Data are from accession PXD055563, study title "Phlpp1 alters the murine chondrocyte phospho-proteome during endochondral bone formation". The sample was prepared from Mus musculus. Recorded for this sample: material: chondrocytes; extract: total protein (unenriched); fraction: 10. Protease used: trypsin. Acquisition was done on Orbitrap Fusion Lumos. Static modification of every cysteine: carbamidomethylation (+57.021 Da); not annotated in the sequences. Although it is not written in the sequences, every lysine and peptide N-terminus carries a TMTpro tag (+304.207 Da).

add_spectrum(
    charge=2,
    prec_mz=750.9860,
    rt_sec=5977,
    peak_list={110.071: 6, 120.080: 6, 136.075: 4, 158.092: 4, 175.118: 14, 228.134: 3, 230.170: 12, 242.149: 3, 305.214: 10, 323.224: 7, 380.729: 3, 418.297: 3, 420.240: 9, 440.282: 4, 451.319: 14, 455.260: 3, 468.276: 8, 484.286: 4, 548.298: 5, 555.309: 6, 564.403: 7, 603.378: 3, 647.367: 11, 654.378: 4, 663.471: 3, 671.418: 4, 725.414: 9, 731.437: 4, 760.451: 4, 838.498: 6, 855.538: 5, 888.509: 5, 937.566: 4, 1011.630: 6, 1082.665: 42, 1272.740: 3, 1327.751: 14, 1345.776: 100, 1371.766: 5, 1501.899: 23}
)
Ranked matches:
1. YSVALVLK, probability 99%
Modifications: only the fixed ones | Explained intensity: 20%
Peak assignments: 136.075 imm Y, 305.214 whole tag, 440.282 a1, 451.319 y1, 468.276 b1, 555.309 b2, 564.403 y2, 654.378 b3, 663.471 y3, 725.414 b4, 838.498 b5, 937.566 b6
Probably mixed in: DAGVIAGLNVLR/2 at m/z 751.45, with 175.118 y1, 548.298 b3, 647.367 b4, 671.418 y6, 760.451 b5, 855.538 y8, 888.509 b7, 1011.630 y10, 1082.665 y11